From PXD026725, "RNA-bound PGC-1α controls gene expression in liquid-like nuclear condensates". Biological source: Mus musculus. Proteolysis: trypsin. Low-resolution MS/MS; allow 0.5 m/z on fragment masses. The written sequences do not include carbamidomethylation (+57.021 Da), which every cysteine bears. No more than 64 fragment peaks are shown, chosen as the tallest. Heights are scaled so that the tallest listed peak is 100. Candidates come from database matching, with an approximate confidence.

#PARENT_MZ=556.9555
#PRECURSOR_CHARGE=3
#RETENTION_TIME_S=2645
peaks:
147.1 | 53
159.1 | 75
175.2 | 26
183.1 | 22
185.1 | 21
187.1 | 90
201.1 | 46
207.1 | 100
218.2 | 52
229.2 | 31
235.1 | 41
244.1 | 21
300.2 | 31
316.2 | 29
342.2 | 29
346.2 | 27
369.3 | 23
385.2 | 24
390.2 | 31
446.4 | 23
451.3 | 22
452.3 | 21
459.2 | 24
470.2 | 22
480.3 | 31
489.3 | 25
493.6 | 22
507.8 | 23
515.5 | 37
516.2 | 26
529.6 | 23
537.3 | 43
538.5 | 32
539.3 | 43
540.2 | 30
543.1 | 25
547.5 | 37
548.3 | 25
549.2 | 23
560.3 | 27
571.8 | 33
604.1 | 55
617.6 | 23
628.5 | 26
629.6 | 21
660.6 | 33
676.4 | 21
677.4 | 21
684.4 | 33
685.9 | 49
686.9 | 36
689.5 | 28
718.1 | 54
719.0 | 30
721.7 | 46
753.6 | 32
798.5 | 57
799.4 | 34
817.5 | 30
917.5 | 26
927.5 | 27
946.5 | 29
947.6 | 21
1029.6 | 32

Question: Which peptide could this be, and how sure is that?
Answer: YADLLM(ox)EKETLQAK 99%

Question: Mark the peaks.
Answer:
- y1, 147.1
- a2, 207.1
- y2, 218.2
- b2, 235.1
- y3, 346.2
- y4, 459.2
- y9 2+, 547.5
- y5, 560.3
- y10 2+, 604.1
- y11 2+, 660.6
- y6, 689.5
- y12 2+, 718.1
- y13 2+, 753.6
- y7, 817.5
- y8, 946.5
- y8 isotope, 947.6